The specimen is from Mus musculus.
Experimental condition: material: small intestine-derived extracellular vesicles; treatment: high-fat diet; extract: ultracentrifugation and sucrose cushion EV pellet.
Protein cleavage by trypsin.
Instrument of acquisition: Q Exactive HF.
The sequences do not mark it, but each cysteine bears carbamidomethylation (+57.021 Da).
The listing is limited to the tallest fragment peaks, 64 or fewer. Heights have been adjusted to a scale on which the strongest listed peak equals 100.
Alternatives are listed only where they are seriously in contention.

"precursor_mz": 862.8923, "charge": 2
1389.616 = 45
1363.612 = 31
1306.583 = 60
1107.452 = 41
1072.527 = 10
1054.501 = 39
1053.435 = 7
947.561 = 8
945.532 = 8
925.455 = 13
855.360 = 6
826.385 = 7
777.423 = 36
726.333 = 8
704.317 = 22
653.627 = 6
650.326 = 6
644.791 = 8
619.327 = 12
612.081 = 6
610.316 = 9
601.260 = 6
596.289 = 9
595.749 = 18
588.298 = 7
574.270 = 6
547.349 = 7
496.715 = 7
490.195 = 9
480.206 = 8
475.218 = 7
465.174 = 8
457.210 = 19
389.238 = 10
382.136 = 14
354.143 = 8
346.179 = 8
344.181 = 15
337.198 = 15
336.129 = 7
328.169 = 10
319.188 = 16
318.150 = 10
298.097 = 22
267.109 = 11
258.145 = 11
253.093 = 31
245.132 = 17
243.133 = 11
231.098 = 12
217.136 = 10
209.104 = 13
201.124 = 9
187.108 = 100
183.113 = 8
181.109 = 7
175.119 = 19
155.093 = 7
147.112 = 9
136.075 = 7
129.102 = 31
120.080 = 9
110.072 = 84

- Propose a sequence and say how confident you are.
  KAHCLSEVEHDTMPA
Posterior probability: 99%

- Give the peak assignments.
  187.11  y(2) +PA
318.15  y(3) +M
337.20  b(3) +KAH
610.32  b(5) +CL
826.39  b(7) +SE
925.46  b(8) +V
1054.50  b(9) +E
596.29  b(10)^2 +H
1306.58  b(11) +D
704.32  b(12)^2 +T
183.11  b(2)-17
319.19  b(3)-18
480.21  b(4)-17
644.79  b(11)-18^2
1389.62  b(12)-18
181.11  int AH-28
201.12  int LS
209.10  int AH
253.09  int HD
267.11  int EH
298.10  int HC
336.13  int HDT-18
354.14  int HDT
382.14  int EHD
490.20  int CLSE
110.07  immonium H

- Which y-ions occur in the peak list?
  y2 and y3.

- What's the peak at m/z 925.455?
  m/z 925.455 is labelled b(8), which refers to the first 8 residues (KAHCLSEV), charge 1+.

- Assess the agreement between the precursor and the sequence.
  The mass error is +2.5 ppm, as the calculated m/z is 862.8902.

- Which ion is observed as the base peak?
  Ion: y(2). m/z: 187.108. Corresponds to the last 2 residues (PA), charge 1+.